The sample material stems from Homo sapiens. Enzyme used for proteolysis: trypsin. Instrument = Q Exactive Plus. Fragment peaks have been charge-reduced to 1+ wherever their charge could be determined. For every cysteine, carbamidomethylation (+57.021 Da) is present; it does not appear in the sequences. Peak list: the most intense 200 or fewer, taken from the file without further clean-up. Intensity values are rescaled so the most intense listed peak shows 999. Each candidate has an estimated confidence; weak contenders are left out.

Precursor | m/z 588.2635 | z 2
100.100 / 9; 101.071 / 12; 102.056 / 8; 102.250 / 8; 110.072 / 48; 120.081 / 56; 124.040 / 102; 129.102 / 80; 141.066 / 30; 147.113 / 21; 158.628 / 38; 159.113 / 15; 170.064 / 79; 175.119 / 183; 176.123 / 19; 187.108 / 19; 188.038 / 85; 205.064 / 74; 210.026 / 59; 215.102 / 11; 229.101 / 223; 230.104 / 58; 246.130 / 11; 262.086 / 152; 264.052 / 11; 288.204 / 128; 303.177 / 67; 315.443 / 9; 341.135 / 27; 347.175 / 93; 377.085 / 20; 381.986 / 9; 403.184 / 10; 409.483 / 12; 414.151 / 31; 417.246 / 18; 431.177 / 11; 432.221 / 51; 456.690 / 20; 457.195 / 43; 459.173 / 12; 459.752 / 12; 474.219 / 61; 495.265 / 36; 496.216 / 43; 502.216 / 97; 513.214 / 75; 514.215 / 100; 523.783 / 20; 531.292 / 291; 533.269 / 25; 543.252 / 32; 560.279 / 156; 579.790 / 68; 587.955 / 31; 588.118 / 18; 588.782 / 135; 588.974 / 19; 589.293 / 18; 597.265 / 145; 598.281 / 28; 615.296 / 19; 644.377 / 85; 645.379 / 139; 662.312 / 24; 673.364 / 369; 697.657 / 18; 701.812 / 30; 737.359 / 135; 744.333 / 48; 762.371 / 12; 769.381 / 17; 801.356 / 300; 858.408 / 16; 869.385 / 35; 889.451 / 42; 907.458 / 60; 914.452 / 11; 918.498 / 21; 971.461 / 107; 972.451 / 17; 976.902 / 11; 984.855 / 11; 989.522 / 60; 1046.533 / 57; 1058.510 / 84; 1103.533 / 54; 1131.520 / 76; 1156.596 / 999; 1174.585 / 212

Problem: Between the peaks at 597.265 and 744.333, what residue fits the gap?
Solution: It works out to 147.068, which fits phenylalanine (F) (residue mass 147.068).

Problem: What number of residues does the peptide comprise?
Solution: Its length is 11 residues.

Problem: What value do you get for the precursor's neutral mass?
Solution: It is 1174.512 Da, since (m/z − 1.00728) × 2 gives that value.

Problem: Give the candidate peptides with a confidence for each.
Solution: GM[+15.9949]GLGFTSSM[+15.9949]R (99%)

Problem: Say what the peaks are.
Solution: 120.08 immonium F, 141.07 b2-CH4SO, 175.12 y1, 176.12 y1 isotope, 205.06 b2, 262.09 b3, 432.22 y4-CH4SO, 496.22 y4, 533.27 y5-CH4SO, 597.27 y5, 737.36 y7-CH4SO, 744.33 y6, 801.36 y7, 907.46 y9-CH4SO, 971.46 y9